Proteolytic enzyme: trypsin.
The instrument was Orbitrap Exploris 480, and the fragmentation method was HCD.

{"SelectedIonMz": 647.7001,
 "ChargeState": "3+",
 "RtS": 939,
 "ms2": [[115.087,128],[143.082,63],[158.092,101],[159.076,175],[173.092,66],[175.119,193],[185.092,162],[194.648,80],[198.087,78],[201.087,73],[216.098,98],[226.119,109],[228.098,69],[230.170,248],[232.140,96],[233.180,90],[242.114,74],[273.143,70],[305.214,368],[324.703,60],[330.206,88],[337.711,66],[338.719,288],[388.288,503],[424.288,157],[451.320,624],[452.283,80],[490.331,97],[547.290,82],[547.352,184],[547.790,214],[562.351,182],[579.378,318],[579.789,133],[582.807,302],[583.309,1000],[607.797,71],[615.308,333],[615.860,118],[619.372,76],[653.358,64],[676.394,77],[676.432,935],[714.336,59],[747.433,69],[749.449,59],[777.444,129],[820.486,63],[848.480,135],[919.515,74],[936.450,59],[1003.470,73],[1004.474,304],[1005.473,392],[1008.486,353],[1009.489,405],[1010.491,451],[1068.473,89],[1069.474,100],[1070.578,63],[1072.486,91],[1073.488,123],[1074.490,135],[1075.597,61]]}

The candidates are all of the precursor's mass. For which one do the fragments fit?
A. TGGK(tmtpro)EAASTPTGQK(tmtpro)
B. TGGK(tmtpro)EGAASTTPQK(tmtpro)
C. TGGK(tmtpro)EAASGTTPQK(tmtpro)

Final answer: C, TGGK(tmtpro)EAASGTTPQK(tmtpro).

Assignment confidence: secure, 99%
Fragment assignments:
676.432 → y3
451.320 → y1
305.214 → intact tag
579.378 → y2
582.807 → b10 2+
338.719 → y3 2+
547.352 → internal GGK(tmtpro)
562.351 → y2-NH3
159.076 → b2
848.480 → b6
777.444 → b5
216.098 → b3
330.206 → y3-NH3 2+
198.087 → b3-H2O
676.394 → internal GGK(tmtpro)E
619.372 → internal GK(tmtpro)E
919.515 → b7
820.486 → a6
1075.597 → y8-H2O
324.703 → b4 2+
749.449 → a5